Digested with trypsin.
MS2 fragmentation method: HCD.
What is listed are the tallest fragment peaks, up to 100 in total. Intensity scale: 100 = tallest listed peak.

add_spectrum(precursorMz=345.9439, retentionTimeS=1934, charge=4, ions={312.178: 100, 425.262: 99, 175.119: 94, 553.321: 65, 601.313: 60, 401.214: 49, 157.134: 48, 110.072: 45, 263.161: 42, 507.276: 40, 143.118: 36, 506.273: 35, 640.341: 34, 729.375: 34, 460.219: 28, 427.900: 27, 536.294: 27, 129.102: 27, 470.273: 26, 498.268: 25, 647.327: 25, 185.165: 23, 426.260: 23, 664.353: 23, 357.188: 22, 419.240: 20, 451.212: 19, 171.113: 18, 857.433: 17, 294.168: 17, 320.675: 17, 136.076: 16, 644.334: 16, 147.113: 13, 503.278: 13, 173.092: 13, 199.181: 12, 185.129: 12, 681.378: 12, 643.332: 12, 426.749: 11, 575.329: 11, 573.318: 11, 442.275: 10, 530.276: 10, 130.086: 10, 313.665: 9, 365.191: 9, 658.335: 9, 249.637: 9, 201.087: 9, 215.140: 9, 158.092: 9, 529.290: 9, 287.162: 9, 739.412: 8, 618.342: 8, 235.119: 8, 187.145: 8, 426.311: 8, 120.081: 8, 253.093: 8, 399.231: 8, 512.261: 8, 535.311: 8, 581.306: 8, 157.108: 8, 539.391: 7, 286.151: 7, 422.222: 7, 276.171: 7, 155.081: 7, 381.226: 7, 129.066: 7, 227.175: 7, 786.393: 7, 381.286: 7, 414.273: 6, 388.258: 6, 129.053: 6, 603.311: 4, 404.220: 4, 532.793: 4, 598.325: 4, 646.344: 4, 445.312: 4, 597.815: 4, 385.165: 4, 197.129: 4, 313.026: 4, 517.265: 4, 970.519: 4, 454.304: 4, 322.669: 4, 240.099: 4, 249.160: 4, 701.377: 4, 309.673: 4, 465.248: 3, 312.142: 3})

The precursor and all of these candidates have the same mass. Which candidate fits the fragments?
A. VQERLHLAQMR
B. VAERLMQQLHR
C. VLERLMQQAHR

(B)
Tally of matched b and y ions: 4 for A, 8 for B and 3 for C.

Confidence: 0.99
Marked peaks:
| m/z | ion |
|---|---|
| 175.119 | y1 +R |
| 312.178 | y2 +H |
| 425.262 | y3 +L |
| 553.321 | y4 +Q |
| 681.378 | y5 +Q |
| 404.220 | y9+++ |
| 427.900 | y10+++ +A |
| 171.113 | b2 +VA |
| 157.108 | y1-H2O |
| 158.092 | y1-NH3 |
| 294.168 | y2-H2O |
| 535.311 | y4-H2O |
| 536.294 | y4-NH3 |
| 664.353 | y5-NH3 |
| 532.793 | y8-NH3++ |
| 276.171 | b5-H2O++ |
| 143.118 | a2 |
| 357.188 | internal AER |
| 470.273 | internal AERL |
| 529.290 | internal RLMQ |
| 530.276 | internal ERLM |
| 110.072 | H immonium |